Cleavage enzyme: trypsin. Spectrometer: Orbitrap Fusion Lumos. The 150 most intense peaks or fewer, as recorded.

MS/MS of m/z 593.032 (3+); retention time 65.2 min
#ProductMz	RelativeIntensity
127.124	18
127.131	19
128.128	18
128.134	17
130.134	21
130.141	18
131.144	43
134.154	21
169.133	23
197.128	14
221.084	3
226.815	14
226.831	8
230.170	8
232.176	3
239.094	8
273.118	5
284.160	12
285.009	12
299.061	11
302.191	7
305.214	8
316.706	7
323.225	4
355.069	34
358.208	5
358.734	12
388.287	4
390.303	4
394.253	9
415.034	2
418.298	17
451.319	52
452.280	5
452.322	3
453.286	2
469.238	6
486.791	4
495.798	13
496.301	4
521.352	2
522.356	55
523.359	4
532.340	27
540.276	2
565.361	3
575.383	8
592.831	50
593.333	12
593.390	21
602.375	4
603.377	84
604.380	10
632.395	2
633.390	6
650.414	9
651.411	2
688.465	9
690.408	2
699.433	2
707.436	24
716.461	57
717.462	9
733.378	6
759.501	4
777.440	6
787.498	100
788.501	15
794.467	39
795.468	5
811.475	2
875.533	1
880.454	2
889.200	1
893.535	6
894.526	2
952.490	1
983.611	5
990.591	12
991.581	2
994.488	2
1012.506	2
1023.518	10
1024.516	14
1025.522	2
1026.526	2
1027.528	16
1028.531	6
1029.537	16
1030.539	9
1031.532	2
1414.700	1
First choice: (+304.21)-INALAPVSGQAK(+304.21) (confidence 0.99)
Molecular formula: C67[13C]14H139N17[15N]4O22; Matched intensity: 70%; Backbone bonds with an ion: 11 of 11; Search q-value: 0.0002; Precursor neutral mass: 1776.074 Da; Residues whose order the peaks leave open: none
Fragment matches: 451.319: y1, 522.356: y2, 650.414: y3, 707.436: y4, 794.467: y5, 893.535: y6, 990.591: y7, 495.798: y7 2+, 418.298: b1, 532.340: b2, 603.377: b3, 716.461: b4, 787.498: b5, 983.611: b7, 633.390: y3-NH3, 690.408: y4-NH3, 777.440: y5-NH3, 875.533: y6-H2O, 486.791: y7-H2O 2+, 699.433: b4-NH3, 390.303: a1, 575.383: a3, 688.465: a4, 759.501: a5, 169.133: PV-CO internal, 197.128: PV internal, 273.118: SGQ internal, 284.160: PVS internal, 469.238: PVSGQ internal, 540.276: PVSGQA internal, 305.214: cleaved tag, 127.124: reporter ion, 127.131: reporter ion, 128.128: reporter ion, 128.134: reporter ion, 130.134: reporter ion, 130.141: reporter ion, 131.144: reporter ion, 134.154: reporter ion, 452.322: y1 isotope, 496.301: y7 2+ isotope, 523.359: y2 isotope, 604.380: b3 isotope, 717.462: b4 isotope, 788.501: b5 isotope, 795.468: y5 isotope